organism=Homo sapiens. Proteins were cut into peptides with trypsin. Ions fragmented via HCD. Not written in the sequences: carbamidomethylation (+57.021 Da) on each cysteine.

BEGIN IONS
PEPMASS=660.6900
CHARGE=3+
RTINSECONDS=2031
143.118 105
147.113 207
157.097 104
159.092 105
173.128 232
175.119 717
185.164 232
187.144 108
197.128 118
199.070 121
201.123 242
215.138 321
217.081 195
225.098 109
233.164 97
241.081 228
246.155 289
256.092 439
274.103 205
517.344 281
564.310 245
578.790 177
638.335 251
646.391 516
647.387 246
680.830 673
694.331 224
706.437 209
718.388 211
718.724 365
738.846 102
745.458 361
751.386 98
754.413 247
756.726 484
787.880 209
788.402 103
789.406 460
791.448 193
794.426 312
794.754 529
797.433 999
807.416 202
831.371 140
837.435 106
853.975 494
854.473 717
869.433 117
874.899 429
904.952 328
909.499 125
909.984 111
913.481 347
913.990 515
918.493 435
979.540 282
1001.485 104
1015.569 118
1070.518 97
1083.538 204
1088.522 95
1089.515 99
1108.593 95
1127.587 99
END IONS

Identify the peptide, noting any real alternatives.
{"GSELSERIESFVETLKR": "fairly high, 90%"}

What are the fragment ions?
175.12 y1; 256.09 b3-H2O; 274.10 b3; 517.34 y4; 646.39 y5; 745.46 y6; 797.43 y13 2+; 853.98 y14 2+; 854.47 y14 2+ isotope; 909.50 y15-H2O 2+; 909.98 y15-NH3 2+; 918.49 y15 2+; 1001.49 b9; 1070.52 b10-H2O; 1088.52 b10; 1108.59 y9

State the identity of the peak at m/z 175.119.
m/z 175.119 is due to y1, that is, the last residue (R), charge 1+.

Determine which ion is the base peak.
The signal at m/z 797.433 corresponds to y13 2+, namely the last 13 residues (SERIESFVETLKR), charge 2+.

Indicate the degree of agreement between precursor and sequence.
Calc. m/z 660.6847, error +8.0 ppm.